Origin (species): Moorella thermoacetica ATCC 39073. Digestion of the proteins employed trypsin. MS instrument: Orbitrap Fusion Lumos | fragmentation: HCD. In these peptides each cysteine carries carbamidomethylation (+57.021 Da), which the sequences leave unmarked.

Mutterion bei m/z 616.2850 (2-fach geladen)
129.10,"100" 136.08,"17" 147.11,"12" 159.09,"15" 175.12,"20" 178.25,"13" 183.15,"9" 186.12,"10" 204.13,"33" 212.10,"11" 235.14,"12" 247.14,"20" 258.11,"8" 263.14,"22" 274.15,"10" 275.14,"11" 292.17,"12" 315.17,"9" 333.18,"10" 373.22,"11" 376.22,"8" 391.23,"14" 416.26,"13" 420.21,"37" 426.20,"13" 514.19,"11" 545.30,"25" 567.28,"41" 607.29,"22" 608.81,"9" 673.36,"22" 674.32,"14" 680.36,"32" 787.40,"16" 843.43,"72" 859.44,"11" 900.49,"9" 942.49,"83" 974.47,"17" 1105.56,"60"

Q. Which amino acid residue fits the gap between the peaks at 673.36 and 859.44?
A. For a gap of 186.08, the match is tryptophan (W), with residue mass 186.08.

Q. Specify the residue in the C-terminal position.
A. Arginine, i.e. R.

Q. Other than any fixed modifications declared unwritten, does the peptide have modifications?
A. No, there is none to report.

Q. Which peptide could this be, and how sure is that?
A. QEDWQEAVAR [0.90]

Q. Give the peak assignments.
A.
- 159.09: immonium W
- 175.12: y1
- 258.11: b2
- 416.26: y4
- 545.30: y5
- 607.29: precursor-H2O 2+
- 673.36: y6
- 859.44: y7
- 974.47: y8

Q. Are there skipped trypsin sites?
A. Zero missed sites.

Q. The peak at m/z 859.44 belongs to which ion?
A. The peak at m/z 859.44 is y7: the last 7 residues (WQEAVAR), charge 1+.

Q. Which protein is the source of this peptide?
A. Stage 0 sporulation protein A homolog (Moth_1964, Q2RH27), residues 124 to 133; the same sequence is also encoded elsewhere (other genes: 2).

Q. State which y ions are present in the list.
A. y1, y4, y5, y6, y7 and y8.